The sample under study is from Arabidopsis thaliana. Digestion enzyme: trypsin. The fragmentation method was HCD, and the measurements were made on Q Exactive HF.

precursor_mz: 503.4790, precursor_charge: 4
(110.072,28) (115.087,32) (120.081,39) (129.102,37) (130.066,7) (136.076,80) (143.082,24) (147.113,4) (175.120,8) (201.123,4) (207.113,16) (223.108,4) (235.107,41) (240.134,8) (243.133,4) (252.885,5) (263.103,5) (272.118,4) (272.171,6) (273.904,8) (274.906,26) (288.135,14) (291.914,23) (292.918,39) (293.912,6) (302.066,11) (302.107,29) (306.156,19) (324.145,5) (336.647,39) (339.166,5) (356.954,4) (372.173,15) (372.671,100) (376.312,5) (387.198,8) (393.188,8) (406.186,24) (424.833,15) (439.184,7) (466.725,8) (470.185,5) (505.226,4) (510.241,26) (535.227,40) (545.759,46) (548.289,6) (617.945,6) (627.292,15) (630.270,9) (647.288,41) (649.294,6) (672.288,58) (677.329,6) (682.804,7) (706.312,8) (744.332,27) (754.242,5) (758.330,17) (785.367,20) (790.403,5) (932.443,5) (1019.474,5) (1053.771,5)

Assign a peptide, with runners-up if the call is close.
AAEKDDQYASFIHEAC[+57.0215]R [almost certain]

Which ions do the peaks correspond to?
| m/z | ion |
|---|---|
| 175.120 | y1 |
| 406.186 | y3 |
| 535.227 | y4 |
| 672.288 | y5 |
| 336.647 | y5(2+) |
| 785.367 | y6 |
| 393.188 | y6(2+) |
| 932.443 | y7 |
| 466.725 | y7(2+) |
| 1019.474 | y8 |
| 510.241 | y8(2+) |
| 545.759 | y9(2+) |
| 627.292 | y10(2+) |
| 647.288 | y16(3+) |
| 143.082 | b2 |
| 630.270 | b6 |
| 758.330 | b7 |
| 682.804 | y11-NH3(2+) |
| 115.087 | a2 |
| 207.113 | YA-CO internal |
| 235.107 | YA internal |
| 110.072 | immonium H |
| 120.081 | immonium F |
| 136.076 | immonium Y |

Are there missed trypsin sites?
1 in total, after K4.